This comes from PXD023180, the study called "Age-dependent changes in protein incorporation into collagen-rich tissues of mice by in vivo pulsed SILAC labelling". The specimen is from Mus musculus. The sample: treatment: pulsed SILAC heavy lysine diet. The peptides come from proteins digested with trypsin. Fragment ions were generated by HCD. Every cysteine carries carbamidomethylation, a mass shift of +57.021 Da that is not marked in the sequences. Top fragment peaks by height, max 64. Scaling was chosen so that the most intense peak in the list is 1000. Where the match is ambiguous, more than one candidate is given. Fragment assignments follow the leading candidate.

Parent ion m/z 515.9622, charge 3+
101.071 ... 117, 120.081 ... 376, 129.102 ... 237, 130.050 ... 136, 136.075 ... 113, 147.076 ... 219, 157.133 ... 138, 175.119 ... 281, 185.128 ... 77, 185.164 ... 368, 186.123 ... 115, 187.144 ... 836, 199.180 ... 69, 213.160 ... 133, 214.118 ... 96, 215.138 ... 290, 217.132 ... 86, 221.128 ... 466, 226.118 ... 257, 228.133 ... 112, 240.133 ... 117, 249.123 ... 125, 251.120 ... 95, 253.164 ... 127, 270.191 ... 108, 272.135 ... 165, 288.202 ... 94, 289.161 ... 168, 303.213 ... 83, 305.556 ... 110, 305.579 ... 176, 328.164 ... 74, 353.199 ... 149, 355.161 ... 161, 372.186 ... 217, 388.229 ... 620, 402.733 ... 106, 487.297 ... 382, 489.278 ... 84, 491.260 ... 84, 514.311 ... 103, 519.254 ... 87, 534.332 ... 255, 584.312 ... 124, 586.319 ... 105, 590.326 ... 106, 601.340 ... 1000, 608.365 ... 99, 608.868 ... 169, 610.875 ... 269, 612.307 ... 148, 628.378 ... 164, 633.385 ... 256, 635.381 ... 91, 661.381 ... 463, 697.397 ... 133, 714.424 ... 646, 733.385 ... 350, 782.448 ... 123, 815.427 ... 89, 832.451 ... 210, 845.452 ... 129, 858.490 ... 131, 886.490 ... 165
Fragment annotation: y5 = 601.340, a2 = 187.144, y6 = 714.424, y3 = 388.229, y4 = 487.297, immonium F = 120.081, int. VI-28 = 185.164, b6 = 733.385, b2 = 215.138, y1 = 175.119, int. EKN = 372.186, b7 = 832.451, y2 = 289.161, y2-17 = 272.135, int. VI = 213.160, y6-17 = 697.397, y5-17 = 584.312, int. NV-28 = 186.123, int. IN = 228.133, b5 = 586.319, int. NV = 214.118, b7-17 = 815.427, int. EKNF = 519.254, int. KNFV = 489.278
Sequence: TLEKNFVINVVNR
Confidence: confident, 99%
Mods: none
Chemical formula: C69H116N20O20
Calculated monoisotopic mass: 1544.8675 Da
Error: -1.7 ppm
Matched intensity: 53%
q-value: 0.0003
Protein: Collagen alpha-2(VI) chain (Col6a2, Q02788)
Position in protein: 647-659
Organism: Mus musculus
Precursor neutral mass: 1544.865 Da